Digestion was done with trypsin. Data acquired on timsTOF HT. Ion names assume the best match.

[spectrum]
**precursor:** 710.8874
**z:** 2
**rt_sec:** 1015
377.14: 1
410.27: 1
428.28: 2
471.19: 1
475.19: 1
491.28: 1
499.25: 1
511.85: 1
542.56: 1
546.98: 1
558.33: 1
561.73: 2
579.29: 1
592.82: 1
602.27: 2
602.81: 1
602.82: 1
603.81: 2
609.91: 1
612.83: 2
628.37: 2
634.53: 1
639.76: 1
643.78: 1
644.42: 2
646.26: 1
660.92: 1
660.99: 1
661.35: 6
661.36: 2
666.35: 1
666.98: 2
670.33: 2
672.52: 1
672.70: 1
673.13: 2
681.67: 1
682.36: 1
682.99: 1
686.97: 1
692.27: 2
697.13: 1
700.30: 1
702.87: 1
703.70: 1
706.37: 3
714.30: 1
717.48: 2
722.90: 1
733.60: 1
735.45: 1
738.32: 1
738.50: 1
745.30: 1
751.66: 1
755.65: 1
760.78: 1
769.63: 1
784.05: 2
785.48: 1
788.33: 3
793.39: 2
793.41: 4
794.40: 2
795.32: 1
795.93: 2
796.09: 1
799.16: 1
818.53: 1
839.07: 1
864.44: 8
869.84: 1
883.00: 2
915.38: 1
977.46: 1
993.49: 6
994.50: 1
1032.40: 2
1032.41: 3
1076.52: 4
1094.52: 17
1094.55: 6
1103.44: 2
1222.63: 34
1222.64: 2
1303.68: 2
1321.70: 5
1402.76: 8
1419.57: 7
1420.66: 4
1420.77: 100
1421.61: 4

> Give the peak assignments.
mz,ion
1420.77,prec+
1222.63,y12+
1094.52,y11+
864.44,y9+
993.49,y10+
661.35,y13++
1321.70,y13+
1076.52,y11-H2O+
793.41,y8+
706.37,y7+
428.28,b4+
1303.68,y13-H2O+
628.37,b6+
579.29,b12-H2O++
602.81,y12-H2O++
410.27,b4-H2O+
491.28,y5+

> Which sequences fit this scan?
VVKTEASSQSGTVK
Confidence: 99%